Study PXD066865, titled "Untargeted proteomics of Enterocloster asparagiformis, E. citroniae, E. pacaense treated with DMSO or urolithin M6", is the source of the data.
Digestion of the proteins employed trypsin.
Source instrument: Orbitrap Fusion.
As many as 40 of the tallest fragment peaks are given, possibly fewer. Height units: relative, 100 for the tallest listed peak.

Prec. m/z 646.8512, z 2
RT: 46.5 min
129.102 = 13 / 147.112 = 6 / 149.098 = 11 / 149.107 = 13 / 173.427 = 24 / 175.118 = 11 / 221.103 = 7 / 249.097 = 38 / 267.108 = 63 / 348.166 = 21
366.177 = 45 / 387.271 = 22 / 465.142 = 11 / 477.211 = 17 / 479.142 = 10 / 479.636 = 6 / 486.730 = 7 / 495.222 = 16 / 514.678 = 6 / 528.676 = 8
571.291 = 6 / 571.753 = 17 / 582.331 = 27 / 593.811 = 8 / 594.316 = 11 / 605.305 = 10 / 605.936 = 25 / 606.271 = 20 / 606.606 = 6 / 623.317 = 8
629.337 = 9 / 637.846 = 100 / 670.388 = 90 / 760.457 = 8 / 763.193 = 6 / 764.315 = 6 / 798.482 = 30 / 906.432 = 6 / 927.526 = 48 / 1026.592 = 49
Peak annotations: 175.12 [y1 +R]; 387.27 [y3 +VL]; 670.39 [y6 +PAD]; 798.48 [y7 +K]; 927.53 [y8 +E]; 1026.59 [y9 +V]; 582.33 [y10 2+ +H]; 267.11 [b2 +EH]; 366.18 [b3 +V]; 495.22 [b4 +E]; 623.32 [b5 +K]; 906.43 [b8 +PAD]; 249.10 [b2-H2O]; 348.17 [b3-H2O]; 477.21 [b4-H2O]; 605.31 [b5-H2O]; 637.85 [p-H2O 2+]
Candidates:
#1 EHVEKPADVLR 0.99
Modifications: none
Calculated mass: 1291.6884 Da
Matched intensity: 71%
From protein: 4-hydroxy-3-methylbut-2-enyl diphosphate reductase (ispH, A0A3E2VFB0)
Position in protein: 603-613
Taxon: Enterocloster citroniae
Residues the ladder does not order: P6-D8, V9-L10